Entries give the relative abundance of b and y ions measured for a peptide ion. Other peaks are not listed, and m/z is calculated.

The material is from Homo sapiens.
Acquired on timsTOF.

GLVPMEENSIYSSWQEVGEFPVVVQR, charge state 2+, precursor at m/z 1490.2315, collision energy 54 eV
303.178 : 31 <y2>
402.246 : 100 <y3>
501.314 : 50 <y4>
697.436 : 44 <y6>
973.547 : 49 <y8>
1030.568 : 52 <y9>
1070.519 : 36 <b10>
1129.636 : 46 <y10>

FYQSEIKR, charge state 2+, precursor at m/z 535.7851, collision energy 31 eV
311.139 : 24 <b2>
416.298 : 65 <y3>
439.198 : 18 <b3>
545.341 : 31 <y4>
632.373 : 60 <y5>
655.272 : 33 <b5>
760.431 : 100 <y6>
896.451 : 57 <b7>
923.495 : 48 <y7>

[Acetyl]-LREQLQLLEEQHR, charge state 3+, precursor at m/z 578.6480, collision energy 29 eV
285.143 : 32 <y4++>
285.156 : 67 <b4++>
312.178 : 43 <y2>
349.664 : 26 <y5++>
405.727 : 46 <b6++>
406.206 : 38 <y6++>
440.236 : 46 <y3>
441.246 : 24 <b3>
462.269 : 28 <b7++>
462.749 : 30 <y7++>
518.811 : 46 <b8++>
526.778 : 59 <y8++>
569.279 : 29 <y4>
569.304 : 30 <b4>
583.320 : 32 <y9++>
682.388 : 41 <b5>
698.322 : 100 <y5>
780.412 : 35 <b12++>
810.447 : 55 <b6>
811.406 : 43 <y6>
923.531 : 28 <b7>
924.490 : 28 <y7>
1036.615 : 37 <b8>
1052.548 : 17 <y8>
1165.632 : 12 <y9>
1165.658 : 17 <b9>

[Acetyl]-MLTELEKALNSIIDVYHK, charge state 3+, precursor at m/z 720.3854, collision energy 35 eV
284.172 : 82 <y2>
444.231 : 100 <b7++>
447.235 : 38 <y3>
479.749 : 53 <b8++>
536.291 : 68 <b9++>
546.303 : 52 <y4>
601.332 : 81 <y10++>
636.851 : 52 <y11++>
661.330 : 97 <y5>
774.414 : 43 <y6>
887.454 : 83 <b7>
887.499 : 40 <y7>
938.492 : 15 <b16++>
958.491 : 28 <b8>
974.531 : 39 <y8>
1071.575 : 42 <b9>
1088.573 : 96 <y9>
1201.658 : 29 <y10>
1272.650 : 58 <b11>
1272.695 : 53 <y11>

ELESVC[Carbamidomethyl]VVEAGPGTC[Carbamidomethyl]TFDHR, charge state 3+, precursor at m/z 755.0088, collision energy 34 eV
243.134 : 32 <b2>
312.178 : 26 <y2>
372.177 : 34 <b3>
427.205 : 40 <y3>
459.209 : 38 <b4>
545.740 : 47 <y9++>
558.277 : 21 <b5>
574.251 : 67 <y10++>
574.273 : 51 <y4>
609.770 : 100 <y11++>
674.291 : 15 <y12++>
675.321 : 29 <y5>
718.308 : 22 <b6>
723.825 : 57 <y13++>
773.359 : 35 <y14++>
835.352 : 33 <y6>
853.375 : 43 <y15++>
902.909 : 56 <y16++>
916.444 : 38 <b8>
936.399 : 16 <y7>
946.425 : 56 <y17++>
993.421 : 16 <y8>
1010.946 : 27 <y18++>
1045.487 : 21 <b9>
1090.474 : 30 <y9>
1147.495 : 44 <y10>
1218.532 : 29 <y11>
1347.575 : 26 <y12>

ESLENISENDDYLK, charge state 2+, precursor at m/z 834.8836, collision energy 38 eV
260.197 : 92 <y2>
330.166 : 76 <b3>
459.209 : 27 <b4>
538.287 : 35 <y4>
573.251 : 38 <b5>
653.314 : 23 <y5>
686.336 : 76 <b6>
767.357 : 77 <y6>
773.368 : 42 <b7>
896.400 : 11 <y7>
902.410 : 29 <b8>
983.432 : 100 <y8>
1096.516 : 20 <y9>
1210.559 : 58 <y10>
1339.601 : 23 <y11>
1452.685 : 13 <y12>
1522.654 : 12 <b13>

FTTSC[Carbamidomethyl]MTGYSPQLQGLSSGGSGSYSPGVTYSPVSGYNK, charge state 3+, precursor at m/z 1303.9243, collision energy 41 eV
568.273 : 61 <y5>
684.843 : 70 <y13++>
728.274 : 100 <b6>
728.359 : 98 <y14++>
764.394 : 37 <y7>
829.322 : 41 <b7>
851.426 : 54 <y8>
886.343 : 30 <b8>
982.455 : 90 <y20++>
1025.971 : 85 <y21++>
1115.537 : 49 <y10>
1136.439 : 63 <b10>
1368.679 : 64 <y13>
1387.667 : 59 <y28++>
1431.183 : 62 <y29++>
1602.693 : 59 <b14>

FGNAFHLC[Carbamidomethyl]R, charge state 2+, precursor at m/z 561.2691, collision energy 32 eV
319.140 : 13 <b3>
335.150 : 8 <y2>
390.177 : 20 <b4>
448.234 : 40 <y3>
537.246 : 19 <b5>
585.293 : 100 <y4>
674.305 : 9 <b6>
732.361 : 64 <y5>
787.389 : 9 <b7>
803.398 : 6 <y6>
917.441 : 20 <y7>
947.419 : 16 <b8>
974.463 : 8 <y8>

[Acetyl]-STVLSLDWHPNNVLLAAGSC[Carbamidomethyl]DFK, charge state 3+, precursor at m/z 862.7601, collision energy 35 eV
330.166 : 44 <b3>
443.250 : 66 <b4>
484.729 : 73 <y9++>
530.282 : 31 <b5>
643.366 : 27 <b6>
656.271 : 17 <y5>
713.292 : 71 <y6>
753.373 : 46 <b13++>
753.375 : 68 <y14++>
758.393 : 19 <b7>
784.329 : 26 <y7>
809.915 : 36 <b14++>
821.904 : 39 <y15++>
855.367 : 18 <y8>
866.457 : 85 <b15++>
901.975 : 100 <b16++>
966.005 : 49 <b18++>
968.451 : 34 <y9>
972.457 : 20 <y17++>
1028.999 : 38 <y18++>
1072.515 : 52 <y19++>
1081.531 : 19 <b9>
1081.535 : 28 <y10>
1129.057 : 26 <y20++>
1178.584 : 40 <b10>
1178.591 : 32 <y21++>
1180.603 : 26 <y11>
1220.584 : 36 <b22++>

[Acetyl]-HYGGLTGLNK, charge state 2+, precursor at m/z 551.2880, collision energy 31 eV
261.156 : 29 <y2>
343.140 : 64 <b2>
374.240 : 17 <y3>
400.162 : 19 <b3>
431.261 : 10 <y4>
457.183 : 10 <b4>
532.309 : 27 <y5>
570.267 : 20 <b5>
645.393 : 30 <y6>
671.315 : 30 <b6>
702.414 : 16 <y7>
728.336 : 73 <b7>
759.436 : 94 <y8>
841.420 : 27 <b8>
922.499 : 100 <y9>
955.463 : 16 <b9>

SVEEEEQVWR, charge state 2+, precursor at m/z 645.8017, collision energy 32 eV
316.150 : 51 <b3>
361.198 : 29 <y2>
445.193 : 60 <b4>
460.267 : 100 <y3>
574.235 : 24 <b5>
588.325 : 75 <y4>
703.278 : 36 <b6>
717.368 : 69 <y5>
831.337 : 39 <b7>
846.410 : 73 <y6>
930.405 : 34 <b8>
975.453 : 73 <y7>
1104.496 : 97 <y8>
1116.484 : 11 <b9>

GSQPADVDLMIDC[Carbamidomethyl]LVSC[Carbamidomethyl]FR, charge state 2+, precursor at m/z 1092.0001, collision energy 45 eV
322.187 : 32 <y2>
482.218 : 67 <y3>
556.236 : 43 <b6>
569.250 : 58 <y4>
655.305 : 40 <b7>
668.318 : 45 <y5>
770.332 : 67 <b8>
883.416 : 30 <b9>
1014.456 : 43 <b10>
1056.460 : 55 <y8>
1169.544 : 46 <y9>
1242.567 : 100 <b12>